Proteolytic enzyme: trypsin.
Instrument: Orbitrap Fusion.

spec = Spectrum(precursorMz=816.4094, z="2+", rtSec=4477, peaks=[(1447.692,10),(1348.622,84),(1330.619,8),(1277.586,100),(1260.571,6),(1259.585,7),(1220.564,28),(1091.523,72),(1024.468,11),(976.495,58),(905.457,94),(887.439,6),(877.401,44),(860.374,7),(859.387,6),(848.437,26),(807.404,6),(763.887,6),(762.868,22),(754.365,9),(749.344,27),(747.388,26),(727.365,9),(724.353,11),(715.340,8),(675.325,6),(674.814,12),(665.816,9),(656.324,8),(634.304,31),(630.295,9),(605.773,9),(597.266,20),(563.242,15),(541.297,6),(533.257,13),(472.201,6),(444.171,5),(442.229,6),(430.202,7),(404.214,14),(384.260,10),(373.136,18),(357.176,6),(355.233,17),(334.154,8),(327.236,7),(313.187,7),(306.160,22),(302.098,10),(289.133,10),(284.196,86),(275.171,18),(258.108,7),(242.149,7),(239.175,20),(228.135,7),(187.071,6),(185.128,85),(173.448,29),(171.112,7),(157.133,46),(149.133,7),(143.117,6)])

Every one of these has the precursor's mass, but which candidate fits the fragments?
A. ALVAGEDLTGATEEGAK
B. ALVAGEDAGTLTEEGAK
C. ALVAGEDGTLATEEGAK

Choice B, ALVAGEDAGTLTEEGAK. Matched b and y ions: 17 for A, 21 for B and 17 for C.

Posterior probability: 99%
Assignments:
143.117,int VA-CO
157.133,a2
171.112,int VA
185.128,b2
187.071,int GE
228.135,int VAG
258.108,int AGE
275.171,y3
284.196,b3
302.098,int GED
327.236,a4
355.233,b4
357.176,int VAGE
373.136,int AGED
404.214,y4
533.257,y5
541.297,b6
630.295,y13-H2O^2
634.304,y6
656.324,b7
665.816,y14-H2O^2
674.814,y14^2
715.340,y15-H2O^2
724.353,y15^2
727.365,b8
747.388,y7
807.404,prec-H2O^2
848.437,y8
887.439,y9-H2O
905.457,y9
976.495,y10
1091.523,y11
1220.564,y12
1259.585,y13-H2O
1277.586,y13
1330.619,y14-H2O
1348.622,y14
1447.692,y15